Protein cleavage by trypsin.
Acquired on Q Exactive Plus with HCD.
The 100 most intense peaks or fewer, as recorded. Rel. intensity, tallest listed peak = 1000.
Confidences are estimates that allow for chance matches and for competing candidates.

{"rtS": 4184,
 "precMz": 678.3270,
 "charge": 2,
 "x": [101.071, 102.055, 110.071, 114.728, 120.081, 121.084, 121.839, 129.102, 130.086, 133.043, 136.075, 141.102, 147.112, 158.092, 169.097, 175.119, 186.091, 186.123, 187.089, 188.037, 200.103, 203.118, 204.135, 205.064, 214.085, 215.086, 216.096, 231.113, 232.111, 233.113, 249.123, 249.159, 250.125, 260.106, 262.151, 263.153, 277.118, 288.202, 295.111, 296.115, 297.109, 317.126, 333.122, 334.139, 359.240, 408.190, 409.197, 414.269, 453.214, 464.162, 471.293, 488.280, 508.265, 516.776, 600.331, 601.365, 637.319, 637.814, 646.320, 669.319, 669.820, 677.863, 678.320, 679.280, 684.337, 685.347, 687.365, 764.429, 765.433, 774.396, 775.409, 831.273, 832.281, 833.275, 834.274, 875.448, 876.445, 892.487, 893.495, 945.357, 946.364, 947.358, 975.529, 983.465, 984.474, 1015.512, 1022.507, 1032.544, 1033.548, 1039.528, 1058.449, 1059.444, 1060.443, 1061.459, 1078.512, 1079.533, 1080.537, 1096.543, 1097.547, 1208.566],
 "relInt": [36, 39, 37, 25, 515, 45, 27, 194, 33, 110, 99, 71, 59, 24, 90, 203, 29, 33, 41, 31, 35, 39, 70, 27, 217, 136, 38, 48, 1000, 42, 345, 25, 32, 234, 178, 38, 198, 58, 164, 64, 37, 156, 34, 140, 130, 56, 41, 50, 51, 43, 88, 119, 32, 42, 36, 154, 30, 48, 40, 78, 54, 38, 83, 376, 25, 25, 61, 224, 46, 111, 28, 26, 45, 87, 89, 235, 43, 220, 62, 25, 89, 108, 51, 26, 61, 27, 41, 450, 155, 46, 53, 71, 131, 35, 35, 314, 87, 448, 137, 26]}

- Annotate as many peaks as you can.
  y1 +R 175.119; y2 +I 288.202; y3 +A 359.240; y4 +E 488.280; y5 +L 601.365; y6 +Y 764.429; y7 +Q 892.487; y8 +M[Oxidation] 1039.528; y9 +G 1096.543; b2 +C[Carbamidomethyl]V 260.106; b3 +G 317.126; b4 +M[Oxidation] 464.162; y1-NH3 158.092; y8-CH4SO 975.529; y9-CH4SO 1032.544; a1 133.043; a2 232.111; p-H2O^2+ 669.319; p^2+ 678.320; GM[Oxidation] internal 205.064; GM[Oxidation]Q internal 333.122; imm. Q 101.071; imm. E 102.055; imm. Y 136.075; a2 isotope 233.113; p-H2O^2+ isotope 669.820; y6 isotope 765.433; y7 isotope 893.495; y9-CH4SO isotope 1033.548; y9 isotope 1097.547

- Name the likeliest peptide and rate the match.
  {"C[Carbamidomethyl]VGM[Oxidation]QYLEAIR": 0.99}

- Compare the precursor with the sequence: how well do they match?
  The calculated m/z is 678.3259, so the error is +1.6 ppm.

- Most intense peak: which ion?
  For m/z 232.111, the assignment is a2: the first 2 residues (CV), charge 1+, minus CO.

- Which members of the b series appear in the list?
  b2, b3 and b4.